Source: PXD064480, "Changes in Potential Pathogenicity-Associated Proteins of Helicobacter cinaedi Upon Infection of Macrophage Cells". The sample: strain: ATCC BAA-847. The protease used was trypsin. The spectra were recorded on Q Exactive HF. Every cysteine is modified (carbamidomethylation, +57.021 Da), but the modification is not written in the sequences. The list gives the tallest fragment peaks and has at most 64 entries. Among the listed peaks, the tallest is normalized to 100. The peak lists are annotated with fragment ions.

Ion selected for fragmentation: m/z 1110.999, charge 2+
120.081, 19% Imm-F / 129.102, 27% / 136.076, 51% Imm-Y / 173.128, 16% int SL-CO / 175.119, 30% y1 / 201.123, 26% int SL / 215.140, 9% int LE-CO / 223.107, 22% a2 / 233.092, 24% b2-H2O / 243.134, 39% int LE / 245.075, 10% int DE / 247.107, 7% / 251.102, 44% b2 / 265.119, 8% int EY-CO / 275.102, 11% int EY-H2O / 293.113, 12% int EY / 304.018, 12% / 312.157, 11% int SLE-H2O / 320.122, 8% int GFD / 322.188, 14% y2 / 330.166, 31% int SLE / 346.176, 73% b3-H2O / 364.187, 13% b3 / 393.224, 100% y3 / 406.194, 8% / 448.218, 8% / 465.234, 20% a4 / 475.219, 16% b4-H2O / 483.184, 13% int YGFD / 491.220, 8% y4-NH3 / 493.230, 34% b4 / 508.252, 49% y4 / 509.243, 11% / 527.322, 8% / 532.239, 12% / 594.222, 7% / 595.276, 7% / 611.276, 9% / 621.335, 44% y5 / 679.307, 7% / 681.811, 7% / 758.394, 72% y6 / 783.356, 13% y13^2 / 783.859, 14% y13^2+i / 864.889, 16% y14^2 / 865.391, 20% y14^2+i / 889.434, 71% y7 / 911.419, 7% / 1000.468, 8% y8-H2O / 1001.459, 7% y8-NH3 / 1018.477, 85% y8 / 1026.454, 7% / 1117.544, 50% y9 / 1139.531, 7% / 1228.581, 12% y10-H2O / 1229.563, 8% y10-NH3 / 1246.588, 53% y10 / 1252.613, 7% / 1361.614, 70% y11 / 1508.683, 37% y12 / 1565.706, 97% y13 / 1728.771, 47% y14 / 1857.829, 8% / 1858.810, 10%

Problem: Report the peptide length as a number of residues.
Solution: The peptide is 18 residues long.

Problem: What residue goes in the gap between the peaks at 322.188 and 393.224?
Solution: gap=71.036; residue=alanine (A); residue mass=71.037

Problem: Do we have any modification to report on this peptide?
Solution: No, there is none to report.

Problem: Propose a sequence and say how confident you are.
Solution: YSLEYGFDEVEMHIDAFR
Conf.: 0.99

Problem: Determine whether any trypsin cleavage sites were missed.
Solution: None.